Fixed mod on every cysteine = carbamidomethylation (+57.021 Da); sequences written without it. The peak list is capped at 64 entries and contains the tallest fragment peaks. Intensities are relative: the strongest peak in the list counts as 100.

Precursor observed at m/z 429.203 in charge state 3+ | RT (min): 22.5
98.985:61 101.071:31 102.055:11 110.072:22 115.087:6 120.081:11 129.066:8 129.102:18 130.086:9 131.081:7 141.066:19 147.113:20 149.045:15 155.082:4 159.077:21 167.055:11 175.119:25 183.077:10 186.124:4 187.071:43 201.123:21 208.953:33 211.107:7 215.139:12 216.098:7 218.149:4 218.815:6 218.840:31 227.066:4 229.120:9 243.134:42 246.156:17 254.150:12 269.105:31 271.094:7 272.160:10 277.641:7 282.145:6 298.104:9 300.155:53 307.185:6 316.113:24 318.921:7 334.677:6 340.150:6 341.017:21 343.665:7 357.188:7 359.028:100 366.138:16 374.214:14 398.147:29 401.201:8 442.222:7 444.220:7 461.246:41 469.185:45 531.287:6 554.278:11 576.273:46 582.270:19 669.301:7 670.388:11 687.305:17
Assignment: MHEALQDSQAR
Reliability: confident
Modifications: none; Calculated monoisotopic mass: 1284.5881 Da; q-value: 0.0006; Protein's organism: Drosophila melanogaster; Order taken from the database: M1-H2
Peak identities: y1 = 175.119, y2 = 246.156, y3 = 374.214, y4 = 461.246, y5 = 576.273, b2 = 269.105, b3 = 398.147, b4 = 469.185, b5 = 582.270, y3-NH3 = 357.188, y4-NH3 = 444.220, y6-NH3 = 687.305, y6-H2O^2 = 343.665, a5 = 554.278, imm(Q) = 101.071, imm(E) = 102.055, imm(H) = 110.072

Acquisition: Taxonomy: Drosophila melanogaster. The sample: material: flight muscle. Protease used: trypsin. Acquisition: HCD on Q Exactive HF.